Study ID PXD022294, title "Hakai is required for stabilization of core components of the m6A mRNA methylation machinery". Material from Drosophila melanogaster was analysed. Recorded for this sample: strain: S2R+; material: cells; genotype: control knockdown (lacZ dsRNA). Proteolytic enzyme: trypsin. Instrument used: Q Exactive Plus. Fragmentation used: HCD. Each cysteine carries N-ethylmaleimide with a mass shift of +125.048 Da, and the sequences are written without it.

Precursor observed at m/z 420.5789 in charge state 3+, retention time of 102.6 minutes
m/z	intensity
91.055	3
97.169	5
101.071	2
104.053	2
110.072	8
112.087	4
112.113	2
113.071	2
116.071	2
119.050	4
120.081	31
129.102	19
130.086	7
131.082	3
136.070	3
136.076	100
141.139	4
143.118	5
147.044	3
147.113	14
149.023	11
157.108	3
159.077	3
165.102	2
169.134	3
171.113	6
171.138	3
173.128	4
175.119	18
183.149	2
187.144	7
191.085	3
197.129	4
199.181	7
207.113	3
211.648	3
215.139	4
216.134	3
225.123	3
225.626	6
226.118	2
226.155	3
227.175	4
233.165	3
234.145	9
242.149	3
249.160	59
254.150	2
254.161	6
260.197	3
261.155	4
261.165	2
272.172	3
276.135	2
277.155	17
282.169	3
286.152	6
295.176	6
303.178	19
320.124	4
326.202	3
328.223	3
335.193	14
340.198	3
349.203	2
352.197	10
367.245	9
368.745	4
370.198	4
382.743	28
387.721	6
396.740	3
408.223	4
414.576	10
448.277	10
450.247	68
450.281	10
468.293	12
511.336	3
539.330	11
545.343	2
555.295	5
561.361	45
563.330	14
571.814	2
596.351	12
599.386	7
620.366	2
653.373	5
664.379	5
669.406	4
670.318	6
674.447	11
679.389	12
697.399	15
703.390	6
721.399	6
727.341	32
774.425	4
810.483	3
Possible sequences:
* RPLTAGTLFQR (prob. 0.99)
Monoisotopic mass: 1258.7146 Da | Error: +0.2 ppm | Matched intensity: 37% | Backbone bonds with an ion: 9 of 10 | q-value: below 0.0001 | Source protein: Unconventional myosin ID (Myo31DF, Q23978) | Species: Drosophila melanogaster | Stretches of unproven order: R1-P2
Peak assignments: imm. Q (101.071), imm. R-NH3 (112.087), imm. F (120.081), y1-H2O (157.108), y1 (175.119), y3++ (225.626), b2 (254.161), b5-H2O++ (261.165), y4++ (282.169), y2-NH3 (286.152), y2 (303.178), b7-H2O++ (340.198), b7++ (349.203), y6-H2O++ (352.197), b3 (367.245), y7-H2O++ (387.721), b8-H2O++ (396.740), prec-H2O+++ (414.576), y3 (450.247), b4-H2O (450.281), b4 (468.293), a5 (511.336), b5 (539.330), y4 (563.330), b6 (596.351), y5 (664.379), a7 (669.406), b7-H2O (679.389), b7 (697.399), y6-H2O (703.390), y6 (721.399), y7-H2O (774.425), b8 (810.483)